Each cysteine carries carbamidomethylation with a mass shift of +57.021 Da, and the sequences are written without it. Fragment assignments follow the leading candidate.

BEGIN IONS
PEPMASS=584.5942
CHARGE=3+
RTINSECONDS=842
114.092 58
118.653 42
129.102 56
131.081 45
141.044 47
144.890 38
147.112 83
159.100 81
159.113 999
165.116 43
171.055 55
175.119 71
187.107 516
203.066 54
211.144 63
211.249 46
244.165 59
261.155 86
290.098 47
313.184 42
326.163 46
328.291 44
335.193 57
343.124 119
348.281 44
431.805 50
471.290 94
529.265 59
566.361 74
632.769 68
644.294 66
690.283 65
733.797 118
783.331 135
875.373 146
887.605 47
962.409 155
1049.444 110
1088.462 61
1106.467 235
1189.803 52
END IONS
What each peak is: y1 (147.112), y3 (335.193), y5 (529.265), y6 (644.294), y9 (875.373), y10 (962.409), y11 (1049.444), y12 (1106.467), y14 2+ (632.769), y15 2+ (690.283), y16 2+ (733.797), y17 2+ (783.331), b2 (187.107), y1-H2O (129.102), y12-H2O (1088.462), a2 (159.113), int(SD) (203.066), int(SDS) (290.098)
Sequences that fit: {"SVVSDSAGSSGSSN[Deamidated]GHTSK": "98%"}
Elemental formula: C67H110N22O33 | Theoretical neutral mass: 1750.7606 Da | Precursor mass error: +0.1 ppm | Explained intensity: 69% | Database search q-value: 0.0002 | Order not fixed by the main ion series: S1-V2, S6-A7, G11-S13, G15-H16, T17-S18

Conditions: Sample: Marchantia polymorpha. Recorded for this sample: run type: fraction series; material: thallus with rhizoids; pooled conditions: Tak-1, Tak-2, Mpfer-1, Mpmri-1; extract: strong cation exchange fractionation; fraction: SCX fraction 5. Cleaved with trypsin. Fragmentation: HCD; instrument: Q Exactive Plus.